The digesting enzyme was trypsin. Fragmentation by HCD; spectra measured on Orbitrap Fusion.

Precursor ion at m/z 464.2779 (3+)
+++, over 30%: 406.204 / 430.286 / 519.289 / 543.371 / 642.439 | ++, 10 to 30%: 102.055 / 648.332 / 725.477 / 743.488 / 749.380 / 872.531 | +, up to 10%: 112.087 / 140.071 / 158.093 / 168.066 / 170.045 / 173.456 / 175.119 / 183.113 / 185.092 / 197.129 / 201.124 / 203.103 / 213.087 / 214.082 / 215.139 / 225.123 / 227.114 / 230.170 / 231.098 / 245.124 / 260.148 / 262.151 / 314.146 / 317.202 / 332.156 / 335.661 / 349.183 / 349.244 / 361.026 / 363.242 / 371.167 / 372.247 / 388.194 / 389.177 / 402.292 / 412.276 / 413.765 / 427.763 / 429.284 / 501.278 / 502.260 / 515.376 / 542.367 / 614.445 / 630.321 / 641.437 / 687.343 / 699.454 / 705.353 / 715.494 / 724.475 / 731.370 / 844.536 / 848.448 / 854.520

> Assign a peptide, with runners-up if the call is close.
[TMT6plex]-SLLVTELGSSR
Match probability: 0.90

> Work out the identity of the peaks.
102.055 imm E, 112.087 imm R-NH3, 158.093 y_1-NH3, 175.119 y_1, 183.113 int(VT-H2O), 201.124 int(VT), 203.103 int(TE-CO), 213.087 int(TE-H2O), 230.170 whole tag, 231.098 int(TE), 245.124 y_2-NH3, 260.148 y_5²⁺, 262.151 y_2, 317.202 b_1, 332.156 y_3-NH3, 349.183 y_3, 388.194 y_4-H2O, 389.177 y_4-NH3, 402.292 a_2, 406.204 y_4, 412.276 b_2-H2O, 430.286 b_2, 501.278 y_5-H2O, 502.260 y_5-NH3, 515.376 a_3, 519.289 y_5, 543.371 b_3, 614.445 a_4, 630.321 y_6-H2O, 642.439 b_4, 648.332 y_6, 715.494 a_5, 725.477 b_5-H2O, 731.370 y_7-H2O, 743.488 b_5, 749.380 y_7, 844.536 a_6, 848.448 y_8, 854.520 b_6-H2O, 872.531 b_6

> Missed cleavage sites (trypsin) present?
There are none.

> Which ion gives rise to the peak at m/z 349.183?
Ion: y_3. m/z: 349.183. Corresponds to the last 3 residues (SSR), charge 1+.

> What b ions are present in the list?
b1, b2, b3, b4, b5 and b6.

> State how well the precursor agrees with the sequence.
Theoretical m/z = 464.2750, thus error = +6.3 ppm.